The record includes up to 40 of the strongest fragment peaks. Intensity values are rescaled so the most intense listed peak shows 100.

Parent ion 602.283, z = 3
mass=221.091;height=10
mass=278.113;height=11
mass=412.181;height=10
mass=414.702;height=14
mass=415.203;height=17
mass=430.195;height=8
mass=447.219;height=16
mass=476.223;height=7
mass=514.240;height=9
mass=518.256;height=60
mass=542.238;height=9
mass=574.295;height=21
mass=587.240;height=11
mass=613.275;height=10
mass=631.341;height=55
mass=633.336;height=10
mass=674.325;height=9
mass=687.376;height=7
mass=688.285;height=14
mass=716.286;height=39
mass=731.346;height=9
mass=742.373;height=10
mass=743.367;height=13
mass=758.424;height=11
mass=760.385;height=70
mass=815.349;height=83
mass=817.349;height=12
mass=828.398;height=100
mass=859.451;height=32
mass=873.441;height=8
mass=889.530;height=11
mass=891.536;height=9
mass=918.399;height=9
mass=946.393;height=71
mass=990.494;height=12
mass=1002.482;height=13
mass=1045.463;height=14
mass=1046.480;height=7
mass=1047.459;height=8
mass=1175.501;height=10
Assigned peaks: y4 = 447.219, y5 +A = 518.256, y6 +L = 631.341, y7 +E = 760.385, y8 +V = 859.451, y9 +M = 990.494, b5 = 587.240, b6 +E = 716.286, b7 +V = 815.349, b8 +M = 946.393, b9 +V = 1045.463, y4-NH3 = 430.195, y7-H2O = 742.373, a6 = 688.285, a8 = 918.399
Plausible peptides:
#1 EERGDEVMVELAENGK: firm
Molecular formula: C73H121N21O30S | Explained intensity: 59% | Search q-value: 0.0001 | Organism: Homo sapiens | Precursor neutral mass: 1803.827 Da | Order not shown by the fragments: E1-D5, E13-K16

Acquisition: Origin (species): Homo sapiens. Experimental condition: strain: FreeStyle 293-F; material: cells; treatment: vehicle (DMSO); time: 10 min. Protease for the digest: trypsin.